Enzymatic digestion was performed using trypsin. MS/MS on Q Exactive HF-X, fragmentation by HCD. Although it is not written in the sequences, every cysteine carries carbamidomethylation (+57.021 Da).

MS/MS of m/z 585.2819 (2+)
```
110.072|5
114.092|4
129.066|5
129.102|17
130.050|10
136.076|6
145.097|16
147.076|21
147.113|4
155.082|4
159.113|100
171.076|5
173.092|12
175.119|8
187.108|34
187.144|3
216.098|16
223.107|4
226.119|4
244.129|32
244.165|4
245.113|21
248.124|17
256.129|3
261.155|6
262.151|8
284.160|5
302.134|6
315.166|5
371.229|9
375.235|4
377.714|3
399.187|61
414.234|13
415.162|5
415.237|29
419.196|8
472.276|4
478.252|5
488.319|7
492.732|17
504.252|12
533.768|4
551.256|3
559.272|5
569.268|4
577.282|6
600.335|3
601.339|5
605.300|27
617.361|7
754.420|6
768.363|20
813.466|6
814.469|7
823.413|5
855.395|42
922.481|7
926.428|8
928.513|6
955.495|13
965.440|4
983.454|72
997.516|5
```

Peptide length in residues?
11 residues in total.

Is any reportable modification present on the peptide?
No, nothing to report.

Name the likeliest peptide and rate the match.
SVGASYTNQSR [high, 99%]

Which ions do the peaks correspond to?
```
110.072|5 ?
114.092|4 ?
129.066|5 internal GA
129.102|17 ?
130.050|10 ?
136.076|6 Y immonium
145.097|16 ?
147.076|21 ?
147.113|4 ?
155.082|4 ?
159.113|100 a2
171.076|5 ?
173.092|12 ?
175.119|8 y1
187.108|34 b2
187.144|3 ?
216.098|16 internal TN
223.107|4 ?
226.119|4 b3-H2O
244.129|32 b3
244.165|4 ?
245.113|21 ?
248.124|17 ?
256.129|3 ?
261.155|6 ?
262.151|8 y2
284.160|5 ?
302.134|6 ?
315.166|5 b4
371.229|9 ?
375.235|4 ?
377.714|3 ?
399.187|61 ?
414.234|13 ?
415.162|5 ?
415.237|29 ?
419.196|8 y7-H2O²⁺
472.276|4 ?
478.252|5 ?
488.319|7 ?
492.732|17 ?
504.252|12 y4
533.768|4 ?
551.256|3 ?
559.272|5 ?
569.268|4 ?
577.282|6 ?
600.335|3 ?
601.339|5 ?
605.300|27 y5
617.361|7 ?
754.420|6 ?
768.363|20 y6
813.466|6 ?
814.469|7 ?
823.413|5 ?
855.395|42 y7
922.481|7 ?
926.428|8 y8
928.513|6 ?
955.495|13 ?
965.440|4 y9-H2O
983.454|72 y9
997.516|5 ?
```

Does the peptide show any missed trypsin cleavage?
Count: 0.

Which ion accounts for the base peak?
For m/z 159.113, the assignment is a2: the first 2 residues (SV), charge 1+, minus CO.